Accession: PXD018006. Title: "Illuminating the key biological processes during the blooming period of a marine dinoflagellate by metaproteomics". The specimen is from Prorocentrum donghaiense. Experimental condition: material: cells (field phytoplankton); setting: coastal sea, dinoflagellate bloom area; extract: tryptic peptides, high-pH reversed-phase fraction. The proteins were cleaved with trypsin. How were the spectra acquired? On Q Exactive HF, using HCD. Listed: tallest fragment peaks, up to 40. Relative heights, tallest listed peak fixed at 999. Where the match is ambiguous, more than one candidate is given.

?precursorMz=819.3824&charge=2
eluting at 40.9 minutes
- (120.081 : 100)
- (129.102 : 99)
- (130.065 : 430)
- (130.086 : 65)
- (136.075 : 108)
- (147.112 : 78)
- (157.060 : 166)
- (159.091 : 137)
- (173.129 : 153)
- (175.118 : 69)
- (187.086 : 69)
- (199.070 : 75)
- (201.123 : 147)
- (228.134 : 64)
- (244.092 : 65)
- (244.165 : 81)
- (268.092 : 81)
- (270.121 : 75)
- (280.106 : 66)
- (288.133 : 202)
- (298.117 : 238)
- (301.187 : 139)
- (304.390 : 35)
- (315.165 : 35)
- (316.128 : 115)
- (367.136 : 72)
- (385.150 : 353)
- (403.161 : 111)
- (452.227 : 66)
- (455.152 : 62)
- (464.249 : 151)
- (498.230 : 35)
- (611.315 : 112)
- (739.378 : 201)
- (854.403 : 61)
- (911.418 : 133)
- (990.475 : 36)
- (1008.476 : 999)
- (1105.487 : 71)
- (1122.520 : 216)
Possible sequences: {"EWSLNPGDGAFYGPK": 0.99}
Modified residues: none | Molecular formula: C76H104N18O23 | Calculated mass: 1636.7522 Da | Cleavages seen: 12 of 14 | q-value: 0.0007 | Order not shown by the fragments: E1-W2, G9-A10
Assignments: 147.11: y1 +K, 244.17: y2 +P, 301.19: y3 +G, 464.25: y4 +Y, 611.32: y5 +F, 739.38: y7 +GA, 854.40: y8 +D, 911.42: y9 +G, 1008.48: y10 +P, 1122.52: y11 +N, 316.13: b2 +EW, 403.16: b3 +S, 129.10: y1-H2O, 130.09: y1-NH3, 990.48: y10-H2O, 1105.49: y11-NH3, 298.12: b2-H2O, 385.15: b3-H2O, 498.23: b4-H2O, 288.13: a2, 173.13: int SL-CO, 201.12: int SL, 228.13: int LN, 244.09: int DGA, 315.17: int SLN, 120.08: immonium F, 136.08: immonium Y, 159.09: immonium W